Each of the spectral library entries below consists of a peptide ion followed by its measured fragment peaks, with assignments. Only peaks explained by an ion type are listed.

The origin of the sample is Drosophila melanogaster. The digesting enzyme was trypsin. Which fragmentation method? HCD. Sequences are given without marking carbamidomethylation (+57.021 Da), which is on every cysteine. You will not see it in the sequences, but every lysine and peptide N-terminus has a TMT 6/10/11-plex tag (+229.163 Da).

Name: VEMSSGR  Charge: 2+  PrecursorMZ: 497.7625
102.055:5 <Imm-E>
104.053:9 <Imm-M>
112.087:16 <Imm-R-NH3>
157.109:7 <y1-H2O>
158.093:67 <y1-NH3>
175.119:65 <y1>
215.114:22 <y2-NH3>
230.170:100 <intact tag>
232.140:9 <y2>
301.243:25 <a1>
302.146:13 <y3-NH3>
329.239:20 <b1>
389.177:5 <y4-NH3>
406.204:6 <y4>
430.287:16 <a2>
458.281:51 <b2>
520.218:6 <y5-NH3>
537.245:27 <y5>
561.327:5 <a3>
589.322:25 <b3>
648.359:9 <a4>
658.343:5 <b4-H2O>
676.353:14 <b4>
Estimated confidence: 0.99